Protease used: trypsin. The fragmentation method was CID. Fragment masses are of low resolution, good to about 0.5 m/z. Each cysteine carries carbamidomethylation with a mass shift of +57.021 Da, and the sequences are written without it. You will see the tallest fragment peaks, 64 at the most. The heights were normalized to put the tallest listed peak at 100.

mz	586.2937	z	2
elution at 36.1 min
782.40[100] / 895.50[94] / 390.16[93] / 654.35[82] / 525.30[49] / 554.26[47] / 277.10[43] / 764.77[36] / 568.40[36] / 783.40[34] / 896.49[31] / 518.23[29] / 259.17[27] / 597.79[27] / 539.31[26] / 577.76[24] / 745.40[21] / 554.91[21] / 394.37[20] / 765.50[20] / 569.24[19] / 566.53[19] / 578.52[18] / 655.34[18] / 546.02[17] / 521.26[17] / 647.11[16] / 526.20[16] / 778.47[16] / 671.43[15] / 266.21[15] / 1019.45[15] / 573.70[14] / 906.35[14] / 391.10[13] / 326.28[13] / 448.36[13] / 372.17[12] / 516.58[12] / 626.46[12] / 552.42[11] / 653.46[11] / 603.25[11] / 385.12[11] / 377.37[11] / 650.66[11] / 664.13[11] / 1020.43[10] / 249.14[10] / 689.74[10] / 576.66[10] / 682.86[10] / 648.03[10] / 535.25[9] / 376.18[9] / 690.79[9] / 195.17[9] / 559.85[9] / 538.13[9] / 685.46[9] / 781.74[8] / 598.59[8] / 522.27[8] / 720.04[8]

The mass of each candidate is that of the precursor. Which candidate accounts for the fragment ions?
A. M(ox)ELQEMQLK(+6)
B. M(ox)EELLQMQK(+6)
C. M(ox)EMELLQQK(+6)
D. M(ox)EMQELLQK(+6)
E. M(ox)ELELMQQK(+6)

A, namely M(ox)ELQEMQLK(+6).

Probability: 99%
Fragment assignments: {"y2": 266.21, "y3": 394.37, "y4": 525.30, "y5": 654.35, "y6": 782.40, "y7": 895.50, "y7++": 448.36, "b2": 277.10, "b3": 390.16, "b4": 518.23, "b7": 906.35, "b8": 1019.45, "b2-H2O": 259.17, "b3-H2O": 372.17, "a2 or y2-NH3": 249.14, "b3 13C": 391.10, "y4 13C": 526.20, "y5 13C": 655.34, "y6 13C": 783.40, "y7 13C": 896.49, "b8 13C": 1020.43}